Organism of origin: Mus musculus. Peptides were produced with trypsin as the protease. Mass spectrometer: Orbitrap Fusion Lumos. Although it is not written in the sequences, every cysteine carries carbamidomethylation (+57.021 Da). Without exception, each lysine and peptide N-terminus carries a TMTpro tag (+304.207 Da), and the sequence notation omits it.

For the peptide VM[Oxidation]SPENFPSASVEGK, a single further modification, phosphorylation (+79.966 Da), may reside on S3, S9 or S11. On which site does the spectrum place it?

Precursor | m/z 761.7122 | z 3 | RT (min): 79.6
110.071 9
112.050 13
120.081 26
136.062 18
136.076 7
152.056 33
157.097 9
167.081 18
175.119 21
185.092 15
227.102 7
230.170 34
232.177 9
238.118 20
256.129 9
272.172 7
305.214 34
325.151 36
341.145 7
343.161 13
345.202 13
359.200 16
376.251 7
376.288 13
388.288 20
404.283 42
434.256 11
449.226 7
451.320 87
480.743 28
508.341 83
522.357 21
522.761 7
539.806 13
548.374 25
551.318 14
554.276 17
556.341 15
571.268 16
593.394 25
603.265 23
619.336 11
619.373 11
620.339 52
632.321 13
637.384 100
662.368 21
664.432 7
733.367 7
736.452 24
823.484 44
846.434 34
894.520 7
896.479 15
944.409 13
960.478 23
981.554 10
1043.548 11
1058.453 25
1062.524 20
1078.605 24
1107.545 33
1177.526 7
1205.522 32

ion(s): b6 at 1058.453, y8 at 1078.605 and b7 at 1205.522 | fits: S3 | does not fit: S9. Localization to S3 is in line with y5 at 823.484, b6 at 1058.453 and b7 at 1205.522; localization to S11 is not. Site: S3. Peptide: VM[Oxidation]S[Phospho]PENFPSASVEGK.

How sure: 99%
Labelled peaks: 637.384 -> y3; 451.320 -> y1; 508.341 -> y2; 620.339 -> b3-H3PO4; 823.484 -> y5; 404.283 -> b1; 846.434 -> b5-H3PO4; 305.214 -> whole tag; 1107.545 -> b7-H3PO4; 1205.522 -> b7; 120.081 -> Imm-F; 1058.453 -> b6; 1078.605 -> y8; 736.452 -> y4; 960.478 -> b6-H3PO4; 238.118 -> internal PSA-H2O; 167.081 -> internal PS-H2O; 571.268 -> internal PSASVE; 185.092 -> internal PS; 551.318 -> b2; 376.288 -> a1; 343.161 -> internal PSAS; 539.806 -> y8²⁺; 944.409 -> b5; 619.373 -> y3-H2O; 981.554 -> y7; 256.129 -> internal PSA; 157.097 -> internal PS-CO; 1177.526 -> a7; 894.520 -> y6; 227.102 -> internal PE; 341.145 -> internal PEN